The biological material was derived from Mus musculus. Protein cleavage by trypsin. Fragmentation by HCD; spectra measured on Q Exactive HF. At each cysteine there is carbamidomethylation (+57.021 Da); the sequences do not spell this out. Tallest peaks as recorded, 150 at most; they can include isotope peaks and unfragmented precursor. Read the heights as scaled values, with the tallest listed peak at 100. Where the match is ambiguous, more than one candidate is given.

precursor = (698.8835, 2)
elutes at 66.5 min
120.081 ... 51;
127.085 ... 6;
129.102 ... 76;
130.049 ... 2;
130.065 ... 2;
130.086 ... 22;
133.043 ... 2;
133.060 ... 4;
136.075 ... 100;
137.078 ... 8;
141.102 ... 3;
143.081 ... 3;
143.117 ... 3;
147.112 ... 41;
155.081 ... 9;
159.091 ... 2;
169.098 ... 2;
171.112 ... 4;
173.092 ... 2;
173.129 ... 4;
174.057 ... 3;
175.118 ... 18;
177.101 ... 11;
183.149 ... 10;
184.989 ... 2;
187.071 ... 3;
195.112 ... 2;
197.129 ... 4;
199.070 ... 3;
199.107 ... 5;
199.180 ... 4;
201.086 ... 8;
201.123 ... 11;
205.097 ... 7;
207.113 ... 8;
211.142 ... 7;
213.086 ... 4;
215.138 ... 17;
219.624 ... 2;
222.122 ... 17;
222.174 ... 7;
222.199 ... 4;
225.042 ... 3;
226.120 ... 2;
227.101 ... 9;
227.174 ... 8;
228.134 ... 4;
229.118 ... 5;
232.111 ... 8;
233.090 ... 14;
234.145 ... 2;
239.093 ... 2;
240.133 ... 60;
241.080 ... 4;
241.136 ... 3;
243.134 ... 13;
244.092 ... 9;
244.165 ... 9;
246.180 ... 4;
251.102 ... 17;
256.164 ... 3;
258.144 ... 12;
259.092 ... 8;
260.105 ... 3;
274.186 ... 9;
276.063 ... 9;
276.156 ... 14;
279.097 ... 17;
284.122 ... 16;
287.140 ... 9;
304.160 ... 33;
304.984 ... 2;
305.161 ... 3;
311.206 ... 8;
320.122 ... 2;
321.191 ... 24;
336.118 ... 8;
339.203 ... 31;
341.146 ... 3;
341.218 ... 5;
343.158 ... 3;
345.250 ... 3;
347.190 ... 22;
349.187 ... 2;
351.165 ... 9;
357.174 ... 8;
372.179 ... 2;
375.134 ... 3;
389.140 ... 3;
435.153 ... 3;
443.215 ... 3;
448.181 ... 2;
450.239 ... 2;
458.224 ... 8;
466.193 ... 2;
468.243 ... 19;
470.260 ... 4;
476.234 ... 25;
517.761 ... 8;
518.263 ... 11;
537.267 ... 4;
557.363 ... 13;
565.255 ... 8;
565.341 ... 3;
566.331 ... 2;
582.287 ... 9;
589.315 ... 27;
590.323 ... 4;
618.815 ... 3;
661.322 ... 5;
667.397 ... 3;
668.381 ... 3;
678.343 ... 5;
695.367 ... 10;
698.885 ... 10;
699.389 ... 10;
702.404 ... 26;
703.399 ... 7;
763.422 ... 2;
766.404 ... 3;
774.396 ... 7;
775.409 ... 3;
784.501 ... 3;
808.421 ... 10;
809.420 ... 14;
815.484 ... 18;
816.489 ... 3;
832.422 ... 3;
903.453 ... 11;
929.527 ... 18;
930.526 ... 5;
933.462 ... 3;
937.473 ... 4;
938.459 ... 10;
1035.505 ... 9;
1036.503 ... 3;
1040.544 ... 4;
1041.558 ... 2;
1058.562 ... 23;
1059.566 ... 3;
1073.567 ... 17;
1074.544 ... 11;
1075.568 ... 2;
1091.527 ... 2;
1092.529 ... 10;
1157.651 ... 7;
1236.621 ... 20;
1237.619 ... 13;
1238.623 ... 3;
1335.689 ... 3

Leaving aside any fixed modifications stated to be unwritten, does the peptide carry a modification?
Yes, record cyclisation to pyroglutamate on the N-terminus.

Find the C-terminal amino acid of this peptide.
The residue is lysine (K).

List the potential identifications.
[Gln->pyro-Glu]-QKVENLLLEAEK
Confidence: very strong, 99%
Alternative assignments: none close

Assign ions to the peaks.
mz,ion
147.112,y1
276.156,y2
347.190,y3
476.234,y4
589.315,y5
702.404,y6
815.484,y7
929.527,y8
1058.562,y9
1157.651,y10
240.133,b2
339.203,b3
468.243,b4
582.287,b5
695.367,b6
129.102,y1-18
130.086,y1-17
258.144,y2-18
458.224,y4-18
1040.544,y9-18
222.122,b2-18
321.191,b3-18
450.239,b4-18
565.255,b5-17
678.343,b6-17
311.206,a3
698.885,parent^2
341.218,int. NLL
343.158,int. VEN
357.174,int. ENL
443.215,int. LEAE
470.260,int. ENLL
241.136,b2 13C
590.323,y5 13C
699.389,parent^2 13C
816.489,y7 13C
930.526,y8 13C
1059.566,y9 13C

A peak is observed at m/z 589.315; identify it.
Ion y5 is the peak at m/z 589.315: the last 5 residues (LEAEK), charge 1+.

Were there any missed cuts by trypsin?
1 in total, after K2.